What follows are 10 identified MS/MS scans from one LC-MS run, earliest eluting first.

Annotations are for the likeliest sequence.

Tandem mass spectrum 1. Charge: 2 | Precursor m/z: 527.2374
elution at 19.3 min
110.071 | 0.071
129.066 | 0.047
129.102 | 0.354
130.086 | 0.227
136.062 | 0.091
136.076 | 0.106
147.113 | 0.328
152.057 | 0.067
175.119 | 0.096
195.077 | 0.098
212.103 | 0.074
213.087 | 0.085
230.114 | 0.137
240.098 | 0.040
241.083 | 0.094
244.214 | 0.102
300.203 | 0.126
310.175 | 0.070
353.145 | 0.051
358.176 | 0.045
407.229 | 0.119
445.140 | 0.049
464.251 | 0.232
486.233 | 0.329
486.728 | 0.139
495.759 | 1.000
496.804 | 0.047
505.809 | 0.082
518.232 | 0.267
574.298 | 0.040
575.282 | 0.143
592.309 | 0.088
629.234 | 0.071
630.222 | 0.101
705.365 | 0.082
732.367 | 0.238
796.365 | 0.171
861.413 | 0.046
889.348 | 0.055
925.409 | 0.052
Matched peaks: y1-H2O+ 129.102, y1+ 147.113, precursor-H2O++ 518.232, y7-CH4SO+ 732.367, y4+ 464.251, y1-NH3+ 130.086, y7+ 796.365, y5-NH3+ 575.282, a2+ 230.114, y3+ 407.229, imm Y 136.076, b6-NH3+ 630.222, b2-NH3+ 241.083, y5+ 592.309, b6-H2O+ 629.234, y2+ 310.175, b8-H2O+ 889.348, y8+ 925.409, b4-NH3+ 445.140, y8-CH4SO+ 861.413, b2-H2O+ 240.098
Peptide call: QEGM[Oxidation]QGPYK
Conf.: 0.99
Species: Entamoeba histolytica

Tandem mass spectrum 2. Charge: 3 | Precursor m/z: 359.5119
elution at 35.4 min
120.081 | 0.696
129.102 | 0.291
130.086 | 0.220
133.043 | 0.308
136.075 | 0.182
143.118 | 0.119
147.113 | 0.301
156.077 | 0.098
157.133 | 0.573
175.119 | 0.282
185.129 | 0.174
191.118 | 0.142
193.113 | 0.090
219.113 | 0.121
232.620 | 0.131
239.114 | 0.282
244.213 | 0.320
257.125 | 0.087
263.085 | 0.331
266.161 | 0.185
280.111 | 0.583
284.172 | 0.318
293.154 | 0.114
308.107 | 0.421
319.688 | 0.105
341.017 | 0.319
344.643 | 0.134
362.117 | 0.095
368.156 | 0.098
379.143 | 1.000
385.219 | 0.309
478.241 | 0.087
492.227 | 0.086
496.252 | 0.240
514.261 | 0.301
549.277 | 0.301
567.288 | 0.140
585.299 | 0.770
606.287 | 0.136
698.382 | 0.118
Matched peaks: b3+ 379.143, y5+ 585.299, imm F 120.081, a2+ 280.111, internal-AI-CO 157.133, b2+ 308.107, y2+ 284.172, y3+ 385.219, a1+ 133.043, y1+ 147.113, y4+ 514.261, y1-H2O+ 129.102, internal-TH 239.114, y4-H2O+ 496.252, y1-NH3+ 130.086, y2-H2O+ 266.161, internal-AI 185.129, internal-FA-CO 191.118, y5-H2O+ 567.288, internal-FA 219.113, y6+ 698.382, y5++ 293.154, internal-ETH 368.156, y3++ 193.113, b4+ 492.227
Peptide call: C[Carbamidomethyl]FAIAETHK
Conf.: 0.99
Species: Entamoeba histolytica

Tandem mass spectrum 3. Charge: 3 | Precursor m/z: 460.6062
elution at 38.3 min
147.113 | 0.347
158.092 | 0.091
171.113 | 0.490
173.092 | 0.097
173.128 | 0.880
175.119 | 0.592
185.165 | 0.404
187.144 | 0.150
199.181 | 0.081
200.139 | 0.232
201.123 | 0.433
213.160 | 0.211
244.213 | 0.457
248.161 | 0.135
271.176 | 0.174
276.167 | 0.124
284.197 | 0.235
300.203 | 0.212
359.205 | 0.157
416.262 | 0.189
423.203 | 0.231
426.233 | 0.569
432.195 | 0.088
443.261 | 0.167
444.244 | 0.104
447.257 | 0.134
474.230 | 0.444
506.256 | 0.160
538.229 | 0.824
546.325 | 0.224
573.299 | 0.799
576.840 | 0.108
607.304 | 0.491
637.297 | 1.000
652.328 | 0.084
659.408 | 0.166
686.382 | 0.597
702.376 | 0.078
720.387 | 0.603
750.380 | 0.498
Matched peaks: y1+ 147.113, a2+ 200.139, y5+ 546.325, y6+ 659.408, y2+ 248.161, y4+ 447.257, y10++ 576.840
Peptide call: NLKDHLIVAQTK
Conf.: 0.90
Species: Entamoeba histolytica
Likely co-fragmented peptide: GIIVDTM[Oxidation]R, charge 2, m/z 460.75; its peaks: b2+ 171.113, y1+ 175.119, b3+ 284.197, y3+ 423.203, y4+ 538.229, y5+ 637.297, y6+ 750.380

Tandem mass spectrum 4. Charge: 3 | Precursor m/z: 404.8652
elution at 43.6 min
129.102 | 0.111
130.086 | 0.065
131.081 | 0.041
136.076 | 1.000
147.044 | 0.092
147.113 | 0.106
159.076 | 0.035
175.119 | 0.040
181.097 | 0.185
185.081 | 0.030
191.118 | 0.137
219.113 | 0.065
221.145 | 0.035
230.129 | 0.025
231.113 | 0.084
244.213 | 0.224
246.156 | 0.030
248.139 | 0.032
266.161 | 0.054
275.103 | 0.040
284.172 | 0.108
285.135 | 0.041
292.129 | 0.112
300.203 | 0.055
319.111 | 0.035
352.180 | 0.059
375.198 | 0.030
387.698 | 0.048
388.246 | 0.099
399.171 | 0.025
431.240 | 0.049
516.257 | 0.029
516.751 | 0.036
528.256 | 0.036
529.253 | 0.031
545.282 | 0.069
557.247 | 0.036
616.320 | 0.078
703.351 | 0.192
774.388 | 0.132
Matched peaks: imm Y 136.076, y6+ 703.351, internal-FA-CO 191.118, y7+ 774.388, b2+ 292.129, y1-H2O+ 129.102, y2+ 284.172, y1+ 147.113, y5+ 616.320, y4+ 545.282, y1-NH3+ 130.086, internal-FA 219.113, y6++ 352.180, y2-H2O+ 266.161, y3+ 431.240, y7++ 387.698, internal-AS-CO 131.081, internal-FH 285.135, b2-NH3+ 275.103, y4-NH3+ 528.256, y9-NH3++ 516.751, internal-AS 159.076, y9-H2O++ 516.257
Peptide call: YQFASANFHK
Conf.: 0.99
Species: Entamoeba histolytica

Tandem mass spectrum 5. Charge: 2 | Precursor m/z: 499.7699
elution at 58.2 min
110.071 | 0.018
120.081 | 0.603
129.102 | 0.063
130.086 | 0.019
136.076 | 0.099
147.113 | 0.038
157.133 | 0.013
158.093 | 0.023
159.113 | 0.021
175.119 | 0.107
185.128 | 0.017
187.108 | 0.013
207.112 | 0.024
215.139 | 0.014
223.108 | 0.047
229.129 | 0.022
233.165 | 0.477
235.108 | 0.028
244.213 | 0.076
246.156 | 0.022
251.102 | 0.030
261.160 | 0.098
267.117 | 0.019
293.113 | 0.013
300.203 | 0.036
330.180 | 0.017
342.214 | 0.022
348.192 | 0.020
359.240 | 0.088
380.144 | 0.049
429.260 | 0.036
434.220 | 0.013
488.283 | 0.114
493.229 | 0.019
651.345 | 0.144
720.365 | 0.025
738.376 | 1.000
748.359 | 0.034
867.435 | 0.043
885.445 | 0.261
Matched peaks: y6+ 738.376, imm F 120.081, a2+ 233.165, y7+ 885.445, y5+ 651.345, y4+ 488.283, y1+ 175.119, imm Y 136.076, b2+ 261.160, y3+ 359.240, internal-SYE 380.144, internal-SY-CO 223.108, y7-H2O+ 867.435, internal-SY 251.102, internal-FS 235.108, y6-H2O+ 720.365, internal-FS-CO 207.112, y1-NH3+ 158.093, y3-NH3+ 342.214, y2-NH3+ 229.129, y2+ 246.156, b3+ 348.192, internal-SYEL 493.229, internal-LA 185.128, b3-H2O+ 330.180, internal-YE 293.113, y7-H2O++ 434.220, internal-LA-CO 157.133
Peptide call: LFSYELAR
Conf.: 0.99
Species: Entamoeba histolytica

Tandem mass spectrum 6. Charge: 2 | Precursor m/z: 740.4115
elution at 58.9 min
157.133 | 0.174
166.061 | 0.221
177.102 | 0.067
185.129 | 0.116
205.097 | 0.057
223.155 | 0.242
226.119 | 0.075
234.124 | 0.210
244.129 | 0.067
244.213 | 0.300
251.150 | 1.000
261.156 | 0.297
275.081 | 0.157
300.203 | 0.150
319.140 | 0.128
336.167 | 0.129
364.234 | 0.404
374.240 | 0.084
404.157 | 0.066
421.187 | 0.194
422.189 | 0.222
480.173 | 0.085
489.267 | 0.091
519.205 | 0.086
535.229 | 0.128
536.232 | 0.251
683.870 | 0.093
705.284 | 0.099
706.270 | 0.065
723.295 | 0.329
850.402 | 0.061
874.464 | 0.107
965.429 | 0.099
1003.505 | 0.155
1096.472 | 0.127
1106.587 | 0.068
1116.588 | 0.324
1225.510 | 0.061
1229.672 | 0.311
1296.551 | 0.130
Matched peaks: b2+ 251.150, b3+ 364.234, y10+ 1116.588, y11+ 1229.672, y2+ 261.156, a2+ 223.155, y9+ 1003.505, y8+ 874.464, y12++ 683.870, y4+ 489.267, y3+ 374.240, b10+ 1106.587, y2-NH3+ 244.129
Peptide call: LHILEANSLDLNK
Conf.: 0.99
Species: Entamoeba histolytica
Likely co-fragmented peptide: AIAEMDNFEVEGR, charge 2, m/z 740.84; its peaks: b2+ 185.129, y7+ 850.402, y8+ 965.429, y9+ 1096.472, y10+ 1225.510, y11+ 1296.551

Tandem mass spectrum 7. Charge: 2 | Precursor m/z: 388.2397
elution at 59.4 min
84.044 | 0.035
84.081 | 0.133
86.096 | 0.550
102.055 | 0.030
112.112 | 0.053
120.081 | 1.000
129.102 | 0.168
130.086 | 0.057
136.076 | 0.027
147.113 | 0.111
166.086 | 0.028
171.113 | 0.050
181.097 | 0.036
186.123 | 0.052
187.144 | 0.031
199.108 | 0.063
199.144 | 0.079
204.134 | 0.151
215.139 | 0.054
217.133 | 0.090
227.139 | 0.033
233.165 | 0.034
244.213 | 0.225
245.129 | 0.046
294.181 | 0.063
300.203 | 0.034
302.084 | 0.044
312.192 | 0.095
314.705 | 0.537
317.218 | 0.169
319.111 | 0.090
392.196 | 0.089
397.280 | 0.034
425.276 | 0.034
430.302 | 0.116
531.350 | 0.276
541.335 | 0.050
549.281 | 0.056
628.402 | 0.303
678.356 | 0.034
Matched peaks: imm F 120.081, imm L/I 86.096, y6++ 314.705, y6+ 628.402, y5+ 531.350, y3+ 317.218, y1-H2O+ 129.102, y2+ 204.134, imm K-NH3 84.081, y4+ 430.302, y1+ 147.113, internal-PTL 312.192, a2+ 217.133, internal-PTL-H2O 294.181, internal-PT 199.108, y1-NH3+ 130.086, internal-TL 215.139, y2-H2O+ 186.123, internal-LG 171.113, b2+ 245.129, internal-PT-H2O 181.097, internal-PTLL 425.276, internal-TL-CO 187.144
Peptide call: FPTLLGK
Conf.: 0.99
Species: Entamoeba histolytica

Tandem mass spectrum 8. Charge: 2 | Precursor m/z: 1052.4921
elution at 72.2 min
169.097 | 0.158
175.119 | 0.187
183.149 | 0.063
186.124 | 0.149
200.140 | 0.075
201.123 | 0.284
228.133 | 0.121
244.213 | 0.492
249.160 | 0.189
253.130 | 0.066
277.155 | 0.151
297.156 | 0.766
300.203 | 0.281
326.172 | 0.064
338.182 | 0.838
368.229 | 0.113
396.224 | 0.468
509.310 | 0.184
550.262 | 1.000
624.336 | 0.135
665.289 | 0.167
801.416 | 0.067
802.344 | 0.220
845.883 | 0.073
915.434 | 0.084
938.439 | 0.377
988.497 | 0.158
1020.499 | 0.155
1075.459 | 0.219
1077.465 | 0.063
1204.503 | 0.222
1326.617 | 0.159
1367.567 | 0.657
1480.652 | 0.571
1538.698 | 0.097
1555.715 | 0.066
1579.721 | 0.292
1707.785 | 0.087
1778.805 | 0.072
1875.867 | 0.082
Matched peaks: y4+ 550.262, y2+ 338.182, internal-PAQ 297.156, y10+ 1367.567, y11+ 1480.652, internal-PAQV 396.224, y15++ 938.439, y12+ 1579.721, a2+ 201.123, y9+ 1204.503, y6+ 802.344, y8+ 1075.459, internal-IY-CO 249.160, y1+ 175.119, internal-PAQVI 509.310, y5+ 665.289, internal-PA 169.097, internal-IY 277.155, b6+ 624.336, internal-QV 228.133, y13+ 1707.785, y7+ 915.434, y15+ 1875.867, internal-QV-CO 200.140, y13-NH3++ 845.883, y14+ 1778.805, b3+ 326.172
Peptide call: DIPAQVIYEC[Carbamidomethyl]IHDPDYR
Conf.: 0.99

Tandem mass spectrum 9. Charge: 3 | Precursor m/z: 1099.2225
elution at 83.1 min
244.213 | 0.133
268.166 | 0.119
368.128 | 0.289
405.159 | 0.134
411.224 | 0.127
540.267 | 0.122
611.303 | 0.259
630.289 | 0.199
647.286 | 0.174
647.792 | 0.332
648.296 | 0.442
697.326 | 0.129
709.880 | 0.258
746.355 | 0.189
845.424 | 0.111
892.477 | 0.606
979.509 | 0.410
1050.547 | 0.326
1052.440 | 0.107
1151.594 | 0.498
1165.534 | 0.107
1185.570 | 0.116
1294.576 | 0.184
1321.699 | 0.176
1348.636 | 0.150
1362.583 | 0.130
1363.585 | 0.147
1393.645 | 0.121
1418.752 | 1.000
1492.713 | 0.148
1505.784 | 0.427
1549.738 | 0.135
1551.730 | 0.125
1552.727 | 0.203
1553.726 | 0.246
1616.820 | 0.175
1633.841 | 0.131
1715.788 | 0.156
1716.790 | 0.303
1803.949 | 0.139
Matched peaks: y14+ 1418.752, y8+ 892.477, y11+ 1151.594, b5+ 648.296, y15+ 1505.784, y9+ 979.509, b10++ 647.792, y10+ 1050.547, y5+ 611.303, y14++ 709.880, b5-H2O+ 630.289, internal-PC[Carbamidomethyl]FIEV 746.355, b10+ 1294.576, y13+ 1321.699, y16-NH3+ 1616.820, internal-PC[Carbamidomethyl]FIE 647.286, b12+ 1492.713, y18+ 1803.949, b13+ 1549.738, internal-FPC[Carbamidomethyl] 405.159, y16+ 1633.841, b11++ 697.326, y3+ 411.224, y4+ 540.267, b11+ 1393.645, internal-PGL 268.166, b9+ 1165.534
Peptide call: ENEKFPC[Carbamidomethyl]FIEVVGIQSPGLTASPAIAEYTK
Conf.: 0.99
Species: Entamoeba histolytica

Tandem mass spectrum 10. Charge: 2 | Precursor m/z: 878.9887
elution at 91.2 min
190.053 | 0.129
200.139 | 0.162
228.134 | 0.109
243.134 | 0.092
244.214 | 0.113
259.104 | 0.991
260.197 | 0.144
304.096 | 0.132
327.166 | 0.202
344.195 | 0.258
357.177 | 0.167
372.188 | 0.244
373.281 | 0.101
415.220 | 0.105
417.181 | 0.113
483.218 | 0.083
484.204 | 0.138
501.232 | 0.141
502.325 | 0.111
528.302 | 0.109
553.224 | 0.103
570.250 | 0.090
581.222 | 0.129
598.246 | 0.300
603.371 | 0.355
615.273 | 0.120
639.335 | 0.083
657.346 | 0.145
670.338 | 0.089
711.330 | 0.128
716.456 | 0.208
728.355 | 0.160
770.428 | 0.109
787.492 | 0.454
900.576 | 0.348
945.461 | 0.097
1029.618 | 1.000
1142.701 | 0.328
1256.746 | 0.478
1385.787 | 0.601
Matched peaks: y9+ 1029.618, b3+ 259.104, y12+ 1385.787, y11+ 1256.746, y7+ 787.492, y5+ 603.371, y8+ 900.576, y10+ 1142.701, b6-NH3+ 598.246, a4+ 344.195, b4+ 372.188, y6+ 716.456, internal-NIE 357.177, internal-NI-CO 200.139, b7+ 728.355, y2+ 260.197, b5+ 501.232, b5-NH3+ 484.204, b7-NH3+ 711.330, b6+ 615.273, y4+ 502.325, internal-NI 228.134, internal-AITE 415.220, y3+ 373.281, internal-IE 243.134, b5-H2O+ 483.218
Peptide call: SGNIENIEIAITEILK
Conf.: 0.99
Species: Entamoeba histolytica

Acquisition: The sample was sourced from Entamoeba histolytica HM-1:IMSS. The sample: strain: HM-1:IMSS; material: trophozoites; genotype: empty vector (pEhEx-HA mock); treatment: DSP crosslinking; medium: BIS medium; extract: anti-HA co-immunoprecipitation eluate. Peptides were generated by digestion with trypsin. Instrument used: Orbitrap Fusion Lumos.